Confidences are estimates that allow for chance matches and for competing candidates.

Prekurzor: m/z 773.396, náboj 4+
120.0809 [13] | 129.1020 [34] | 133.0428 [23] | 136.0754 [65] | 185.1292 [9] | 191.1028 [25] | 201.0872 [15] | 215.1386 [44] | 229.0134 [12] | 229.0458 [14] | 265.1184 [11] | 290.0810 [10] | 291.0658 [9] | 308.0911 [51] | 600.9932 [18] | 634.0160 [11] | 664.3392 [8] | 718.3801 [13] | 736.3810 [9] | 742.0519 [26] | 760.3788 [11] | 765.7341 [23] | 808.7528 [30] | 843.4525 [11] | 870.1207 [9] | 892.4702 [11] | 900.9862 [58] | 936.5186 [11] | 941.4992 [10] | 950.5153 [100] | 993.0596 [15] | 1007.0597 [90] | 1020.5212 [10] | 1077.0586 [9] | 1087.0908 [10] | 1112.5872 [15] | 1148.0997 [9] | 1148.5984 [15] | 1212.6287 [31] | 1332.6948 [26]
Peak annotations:
mz,ion
191.10,y2 +TA
1020.52,b17^2
1077.06,b18^2 +L
718.38,b18^3
1112.59,b19^2 +A
742.05,b19^3
1148.10,b20^2 +A
765.73,b20^3
1212.63,b21^2 +E
808.75,b21^3
870.12,b23^3 +LA
136.08,imm(Y)
1148.60,b20^2 iso1
Putative peptide: KEELERQAVDQIKSQEQLAAELAEYTA
Certainty: 90%
Modified residues: none
Molecular formula: C132H216N36O49
Theoretical neutral mass: 3089.5517 Da
Intensity explained: 30%
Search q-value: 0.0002

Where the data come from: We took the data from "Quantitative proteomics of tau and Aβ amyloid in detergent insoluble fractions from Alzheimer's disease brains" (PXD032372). The sample comes from Homo sapiens. Recorded for this sample: material: frontal cortex; clinical group: Alzheimer's disease. The peptides result from digestion with Lys-N. MS2 spectra: HCD, acquired on Orbitrap Eclipse.